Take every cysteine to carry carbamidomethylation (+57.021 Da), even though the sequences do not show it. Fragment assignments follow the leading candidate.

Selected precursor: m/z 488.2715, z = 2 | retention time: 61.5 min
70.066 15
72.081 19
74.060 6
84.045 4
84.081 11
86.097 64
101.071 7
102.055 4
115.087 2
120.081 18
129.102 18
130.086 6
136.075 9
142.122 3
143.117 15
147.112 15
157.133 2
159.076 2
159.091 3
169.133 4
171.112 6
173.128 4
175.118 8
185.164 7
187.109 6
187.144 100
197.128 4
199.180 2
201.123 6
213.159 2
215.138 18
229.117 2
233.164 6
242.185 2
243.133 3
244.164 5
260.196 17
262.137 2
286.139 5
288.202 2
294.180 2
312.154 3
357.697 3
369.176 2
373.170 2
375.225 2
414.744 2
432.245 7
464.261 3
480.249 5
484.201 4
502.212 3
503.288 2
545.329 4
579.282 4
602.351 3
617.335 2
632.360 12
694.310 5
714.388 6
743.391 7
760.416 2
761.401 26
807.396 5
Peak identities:
mz,ion
74.06,a1
84.05,immonium E-H2O
84.08,immonium K-NH3
86.10,immonium L/I
102.06,immonium E
129.10,y1-H2O
130.09,y1-NH3
143.12,int(LG-CO)
147.11,y1
171.11,int(LG)
173.13,int(SL-CO)
187.14,a2
197.13,b2-H2O
201.12,int(SL)
215.14,b2
229.12,int(DL)
242.19,y2-H2O
243.13,int(IE)
260.20,y2
286.14,int(LGD)
373.17,int(SLGD)
375.23,y3
432.25,y4
545.33,y5
632.36,y6
743.39,y7-H2O
761.40,y7
Best candidate: TIESLGDLK - 0.99
Calculated monoisotopic mass: 974.5284 Da
Observed mass: 974.528 Da
Residues whose order the peaks leave open: T1-I2

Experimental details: Digest: trypsin. Run on Q Exactive Plus, fragmented with HCD.